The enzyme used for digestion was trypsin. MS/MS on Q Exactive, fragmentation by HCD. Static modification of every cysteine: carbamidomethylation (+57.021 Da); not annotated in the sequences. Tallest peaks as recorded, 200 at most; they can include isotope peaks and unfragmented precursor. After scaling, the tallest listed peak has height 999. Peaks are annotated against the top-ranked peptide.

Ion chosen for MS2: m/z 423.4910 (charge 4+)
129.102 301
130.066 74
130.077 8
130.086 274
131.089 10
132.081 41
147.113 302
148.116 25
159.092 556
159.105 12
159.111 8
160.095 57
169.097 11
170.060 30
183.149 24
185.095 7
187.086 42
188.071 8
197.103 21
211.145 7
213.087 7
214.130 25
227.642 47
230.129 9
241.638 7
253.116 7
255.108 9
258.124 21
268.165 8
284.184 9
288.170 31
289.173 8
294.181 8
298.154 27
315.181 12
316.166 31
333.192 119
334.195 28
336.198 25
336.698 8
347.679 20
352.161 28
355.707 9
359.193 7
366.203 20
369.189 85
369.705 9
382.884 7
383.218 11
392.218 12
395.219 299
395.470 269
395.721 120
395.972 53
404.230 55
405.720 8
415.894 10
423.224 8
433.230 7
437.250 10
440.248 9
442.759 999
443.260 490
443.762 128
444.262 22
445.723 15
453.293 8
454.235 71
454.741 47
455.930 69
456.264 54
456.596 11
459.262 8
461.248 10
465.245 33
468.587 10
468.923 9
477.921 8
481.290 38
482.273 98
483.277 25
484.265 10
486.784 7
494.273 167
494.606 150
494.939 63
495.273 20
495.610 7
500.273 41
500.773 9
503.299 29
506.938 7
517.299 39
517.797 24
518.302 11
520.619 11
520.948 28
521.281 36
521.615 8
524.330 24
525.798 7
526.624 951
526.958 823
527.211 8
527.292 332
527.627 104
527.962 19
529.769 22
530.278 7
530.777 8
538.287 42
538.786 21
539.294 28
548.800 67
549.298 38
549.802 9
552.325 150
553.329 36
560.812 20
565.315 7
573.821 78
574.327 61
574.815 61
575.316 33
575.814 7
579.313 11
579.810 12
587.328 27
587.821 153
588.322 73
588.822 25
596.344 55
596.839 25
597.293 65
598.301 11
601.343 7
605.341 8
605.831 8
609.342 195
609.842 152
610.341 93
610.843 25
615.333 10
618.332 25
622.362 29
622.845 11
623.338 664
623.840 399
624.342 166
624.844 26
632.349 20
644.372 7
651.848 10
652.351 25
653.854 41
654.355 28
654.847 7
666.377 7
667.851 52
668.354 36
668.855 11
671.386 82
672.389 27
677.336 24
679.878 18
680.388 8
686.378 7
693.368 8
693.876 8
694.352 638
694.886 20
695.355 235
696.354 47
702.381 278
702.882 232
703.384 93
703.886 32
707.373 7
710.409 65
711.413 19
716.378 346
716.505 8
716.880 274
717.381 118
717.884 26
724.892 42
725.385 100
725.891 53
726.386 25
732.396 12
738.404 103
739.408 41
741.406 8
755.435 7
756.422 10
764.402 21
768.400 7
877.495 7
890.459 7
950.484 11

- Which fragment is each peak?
  y1 +K 147.113
y2 +W 333.192
y3 +A 404.230
y4 +V 503.299
y6 +PA 671.386
y6 2+ 336.198
y8 2+ +GR 442.759
y9 2+ +D 500.273
y10 2+ +P 548.800
y10 3+ 366.203
y11 2+ +L 605.341
y12 3+ +R 455.930
y13 3+ +D 494.273
y14 3+ +P 526.624
b2 +IP 211.145
b4 +DR 482.273
b4 2+ 241.638
b13 2+ 679.878
y1-H2O 129.102
y1-NH3 130.086
y2-H2O 315.181
y2-NH3 316.166
y13-NH3 2+ 732.396
b4-NH3 465.245
b7-H2O 2+ 395.219
b14-NH3 2+ 764.402
a2 183.149
internal-PA 169.097
internal-PD 213.087
internal-GR 214.130
internal-AW-CO 230.129
internal-AW 258.124
internal-PAV 268.165
internal-PDR 369.189
internal-PDRLPD 694.352
Imm-W 159.092
y1-NH3 iso1 131.089
y1 iso1 148.116
Imm-W iso1 160.095
y2 iso1 334.195
y6 2+ iso1 336.698
b7-H2O 2+ iso1 395.721
y8 2+ iso1 443.260
y8 2+ iso2 443.762
y8 2+ iso3 444.262
y12 3+ iso1 456.264
y12 3+ iso2 456.596
b4 iso1 483.277
y13 3+ iso1 494.606
y13 3+ iso2 494.939
y13 3+ iso3 495.273
y9 2+ iso1 500.773
y14 3+ iso1 526.958
y14 3+ iso2 527.292
y14 3+ iso3 527.627
y10 2+ iso1 549.298
y10 2+ iso2 549.802
y6 iso1 672.389
internal-PDRLPD iso1 695.355
internal-PDRLPD iso2 696.354

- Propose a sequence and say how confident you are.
    IPDRLPDGRPAVAWK 99%

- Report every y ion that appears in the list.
  y1, y2, y3, y4, y6, y8, y9, y10, y11, y12, y13 and y14.